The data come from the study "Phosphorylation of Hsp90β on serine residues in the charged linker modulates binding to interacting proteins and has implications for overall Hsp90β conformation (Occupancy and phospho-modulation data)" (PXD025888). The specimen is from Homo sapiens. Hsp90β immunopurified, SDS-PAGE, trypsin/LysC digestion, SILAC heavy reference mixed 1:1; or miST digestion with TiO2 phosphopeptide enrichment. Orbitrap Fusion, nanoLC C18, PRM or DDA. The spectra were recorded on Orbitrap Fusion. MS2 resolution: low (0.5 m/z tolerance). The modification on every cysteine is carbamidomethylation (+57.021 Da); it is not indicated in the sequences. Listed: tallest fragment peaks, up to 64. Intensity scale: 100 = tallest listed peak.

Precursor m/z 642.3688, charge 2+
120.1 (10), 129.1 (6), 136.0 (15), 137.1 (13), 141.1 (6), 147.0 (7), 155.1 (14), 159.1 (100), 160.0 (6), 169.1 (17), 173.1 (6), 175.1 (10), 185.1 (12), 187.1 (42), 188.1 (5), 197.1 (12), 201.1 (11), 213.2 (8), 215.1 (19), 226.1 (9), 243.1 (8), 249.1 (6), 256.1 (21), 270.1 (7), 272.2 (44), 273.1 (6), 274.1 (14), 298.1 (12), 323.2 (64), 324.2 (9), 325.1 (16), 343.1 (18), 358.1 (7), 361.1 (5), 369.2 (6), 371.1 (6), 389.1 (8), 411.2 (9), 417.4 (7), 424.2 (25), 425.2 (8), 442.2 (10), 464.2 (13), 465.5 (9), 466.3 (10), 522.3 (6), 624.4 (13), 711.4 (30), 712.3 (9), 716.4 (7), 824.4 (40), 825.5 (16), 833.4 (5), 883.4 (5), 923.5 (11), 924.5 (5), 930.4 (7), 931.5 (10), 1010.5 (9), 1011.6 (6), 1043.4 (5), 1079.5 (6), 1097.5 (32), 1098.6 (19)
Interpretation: SVSSVLSSLTPAK[Label:13C(6)15N(2)] - 99%
Calculated mass: 1282.7224 Da
Mass error: +0.5 ppm
Intensity explained: 59%
Source protein: Metastasis-associated protein MTA1 (MTA1, Q13330)
Location: 555-567
Precursor neutral mass: 1282.723 Da
Residues whose order the peaks leave open: S1-V2, S8-L9
Peak identities: y1 = 155.1 | a2 = 159.1 | b2-H2O = 169.1 | b2 = 187.1 | y2 = 226.1 | b3-H2O = 256.1 | b3 = 274.1 | y3 = 323.2 | b4-H2O = 343.1 | b4 = 361.1 | y4 = 424.2 | y4 iso1 = 425.2 | b5-H2O = 442.2 | y6 = 624.4 | y7 = 711.4 | y7 iso1 = 712.3 | y8 = 824.4 | y8 iso1 = 825.5 | y9 = 923.5 | y9 iso1 = 924.5 | y10 = 1010.5 | y10 iso1 = 1011.6 | y11-H2O = 1079.5 | y11 = 1097.5 | y11 iso1 = 1098.6